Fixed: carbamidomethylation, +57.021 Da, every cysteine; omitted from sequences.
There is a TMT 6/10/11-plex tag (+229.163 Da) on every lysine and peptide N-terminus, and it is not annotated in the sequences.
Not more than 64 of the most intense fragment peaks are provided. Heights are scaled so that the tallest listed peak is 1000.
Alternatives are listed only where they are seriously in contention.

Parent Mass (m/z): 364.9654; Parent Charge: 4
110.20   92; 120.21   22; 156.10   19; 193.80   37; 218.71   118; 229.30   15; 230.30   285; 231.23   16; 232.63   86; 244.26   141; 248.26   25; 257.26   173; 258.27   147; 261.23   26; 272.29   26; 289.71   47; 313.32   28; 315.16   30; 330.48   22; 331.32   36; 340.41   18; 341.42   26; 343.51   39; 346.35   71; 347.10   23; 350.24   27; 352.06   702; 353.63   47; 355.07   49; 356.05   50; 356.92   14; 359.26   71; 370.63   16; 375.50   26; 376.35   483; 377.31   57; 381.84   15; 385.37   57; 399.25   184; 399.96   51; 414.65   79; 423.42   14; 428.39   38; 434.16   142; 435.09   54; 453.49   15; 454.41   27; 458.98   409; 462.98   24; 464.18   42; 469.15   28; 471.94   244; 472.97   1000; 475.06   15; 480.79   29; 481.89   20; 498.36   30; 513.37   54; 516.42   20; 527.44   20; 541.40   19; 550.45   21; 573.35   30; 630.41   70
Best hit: REPQGFHK [very strong, 99%]
PTMs: only the fixed ones
Monoisotopic mass: 1455.8352 Da
Cleavages seen: 4 of 7
Source protein: Cation-independent mannose-6-phosphate receptor (IGF2R, P11717)
Position in protein: 1286-1293
Order not fixed by the main ion series: R1-E2, P3-G5
Assigned peaks:
110.20   92 = imm(H); 120.21   22 = imm(F); 156.10   19 = unknown; 193.80   37 = unknown; 218.71   118 = unknown; 229.30   15 = unknown; 230.30   285 = unknown; 231.23   16 = unknown; 232.63   86 = unknown; 244.26   141 = unknown; 248.26   25 = unknown; 257.26   173 = y2++; 258.27   147 = unknown; 261.23   26 = unknown; 272.29   26 = unknown; 289.71   47 = unknown; 313.32   28 = unknown; 315.16   30 = unknown; 330.48   22 = unknown; 331.32   36 = unknown; 340.41   18 = unknown; 341.42   26 = unknown; 343.51   39 = unknown; 346.35   71 = unknown; 347.10   23 = unknown; 350.24   27 = unknown; 352.06   702 = unknown; 353.63   47 = unknown; 355.07   49 = unknown; 356.05   50 = unknown; 356.92   14 = unknown; 359.26   71 = unknown; 370.63   16 = unknown; 375.50   26 = unknown; 376.35   483 = y1; 377.31   57 = y1 M+1; 381.84   15 = unknown; 385.37   57 = unknown; 399.25   184 = b5++; 399.96   51 = unknown; 414.65   79 = unknown; 423.42   14 = unknown; 428.39   38 = unknown; 434.16   142 = unknown; 435.09   54 = unknown; 453.49   15 = unknown; 454.41   27 = unknown; 458.98   409 = unknown; 462.98   24 = unknown; 464.18   42 = unknown; 469.15   28 = unknown; 471.94   244 = y6++; 472.97   1000 = b6++; 475.06   15 = unknown; 480.79   29 = unknown; 481.89   20 = unknown; 498.36   30 = unknown; 513.37   54 = y2; 516.42   20 = unknown; 527.44   20 = unknown; 541.40   19 = unknown; 550.45   21 = unknown; 573.35   30 = unknown; 630.41   70 = unknown

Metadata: The sample was obtained from Homo sapiens. Digestion: trypsin. The measurements used Orbitrap Fusion Lumos as the mass spectrometer and CID for fragmentation. Expect fragment mass errors of up to 0.5 m/z.